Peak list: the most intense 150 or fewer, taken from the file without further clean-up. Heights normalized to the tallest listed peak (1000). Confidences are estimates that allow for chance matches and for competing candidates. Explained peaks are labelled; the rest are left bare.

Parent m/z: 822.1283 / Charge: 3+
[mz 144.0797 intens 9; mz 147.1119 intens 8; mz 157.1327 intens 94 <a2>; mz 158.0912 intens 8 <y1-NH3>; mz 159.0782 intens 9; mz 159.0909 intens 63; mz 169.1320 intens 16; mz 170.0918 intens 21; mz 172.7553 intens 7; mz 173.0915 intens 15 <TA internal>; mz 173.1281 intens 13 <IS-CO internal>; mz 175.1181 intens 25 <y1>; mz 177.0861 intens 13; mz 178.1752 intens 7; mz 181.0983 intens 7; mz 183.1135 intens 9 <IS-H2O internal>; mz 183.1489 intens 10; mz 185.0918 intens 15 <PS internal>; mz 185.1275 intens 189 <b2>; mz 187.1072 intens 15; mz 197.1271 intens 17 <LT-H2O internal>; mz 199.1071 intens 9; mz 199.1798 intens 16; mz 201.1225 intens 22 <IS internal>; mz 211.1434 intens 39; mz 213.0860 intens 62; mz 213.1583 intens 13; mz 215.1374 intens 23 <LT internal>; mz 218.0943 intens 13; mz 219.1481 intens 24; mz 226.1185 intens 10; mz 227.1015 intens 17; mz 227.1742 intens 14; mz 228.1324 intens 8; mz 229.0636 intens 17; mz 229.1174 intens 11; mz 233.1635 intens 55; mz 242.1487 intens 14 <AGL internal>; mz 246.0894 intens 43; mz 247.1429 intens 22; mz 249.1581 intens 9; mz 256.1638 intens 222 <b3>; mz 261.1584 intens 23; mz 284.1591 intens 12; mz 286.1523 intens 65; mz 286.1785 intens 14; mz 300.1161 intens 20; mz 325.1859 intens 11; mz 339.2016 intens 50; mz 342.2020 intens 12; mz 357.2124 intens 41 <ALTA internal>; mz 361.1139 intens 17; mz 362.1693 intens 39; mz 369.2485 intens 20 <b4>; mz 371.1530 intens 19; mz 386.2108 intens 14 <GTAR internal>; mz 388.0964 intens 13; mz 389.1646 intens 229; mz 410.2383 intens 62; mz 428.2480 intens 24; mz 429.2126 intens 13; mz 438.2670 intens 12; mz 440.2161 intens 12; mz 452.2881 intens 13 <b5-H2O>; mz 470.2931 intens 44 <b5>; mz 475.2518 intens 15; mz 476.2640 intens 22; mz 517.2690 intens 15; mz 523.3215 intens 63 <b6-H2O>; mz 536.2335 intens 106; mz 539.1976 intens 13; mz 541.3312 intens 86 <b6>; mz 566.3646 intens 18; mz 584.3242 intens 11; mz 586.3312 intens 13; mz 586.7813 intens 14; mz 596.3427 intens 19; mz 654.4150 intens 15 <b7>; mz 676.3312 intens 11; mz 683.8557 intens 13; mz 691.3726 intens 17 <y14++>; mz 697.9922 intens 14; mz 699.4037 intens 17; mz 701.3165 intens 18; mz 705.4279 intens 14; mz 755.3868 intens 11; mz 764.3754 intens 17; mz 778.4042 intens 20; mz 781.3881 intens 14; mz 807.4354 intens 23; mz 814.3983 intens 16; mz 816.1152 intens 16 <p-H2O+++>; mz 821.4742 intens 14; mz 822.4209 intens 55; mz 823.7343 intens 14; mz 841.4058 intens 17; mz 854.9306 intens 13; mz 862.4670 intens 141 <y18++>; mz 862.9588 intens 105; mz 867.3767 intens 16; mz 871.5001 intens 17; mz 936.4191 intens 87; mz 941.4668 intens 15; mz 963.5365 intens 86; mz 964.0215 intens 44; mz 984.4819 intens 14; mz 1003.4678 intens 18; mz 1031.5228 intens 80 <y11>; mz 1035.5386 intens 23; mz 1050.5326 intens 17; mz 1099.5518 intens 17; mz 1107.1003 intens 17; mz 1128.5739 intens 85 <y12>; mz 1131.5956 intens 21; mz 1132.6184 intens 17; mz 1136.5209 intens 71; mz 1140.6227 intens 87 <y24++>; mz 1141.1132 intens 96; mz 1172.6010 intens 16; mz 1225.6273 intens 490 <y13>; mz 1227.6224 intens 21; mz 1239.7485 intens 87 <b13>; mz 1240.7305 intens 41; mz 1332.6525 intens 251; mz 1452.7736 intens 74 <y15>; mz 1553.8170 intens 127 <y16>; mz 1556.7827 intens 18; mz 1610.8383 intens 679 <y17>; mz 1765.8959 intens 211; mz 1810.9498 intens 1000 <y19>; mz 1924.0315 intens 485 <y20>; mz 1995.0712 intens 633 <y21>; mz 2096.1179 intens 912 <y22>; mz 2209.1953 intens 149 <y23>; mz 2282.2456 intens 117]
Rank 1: ALALTAISLGTARPPPSMSAAGLAAR
Match probability: 0.99
Modified residues: none
Formula: C107H186N32O32S
Calculated monoisotopic mass: 2463.3632 Da
Mass error: -0.0 ppm
Share of listed intensity explained: 66%
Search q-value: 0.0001
Protein: Serine/arginine repetitive matrix protein 2 (SRRM2, Q9UQ35)
Position in protein: 2182-2207
Taxon: Homo sapiens
Precursor neutral mass: 2463.363 Da

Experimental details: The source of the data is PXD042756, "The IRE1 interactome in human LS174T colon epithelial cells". Organism of origin: Homo sapiens. Conditions of this sample: strain: LS174T; material: colon epithelial cell line. Enzyme: trypsin. Run on Q Exactive. Multiply charged fragments may be listed at their singly charged m/z, since the data were charge-deconvoluted.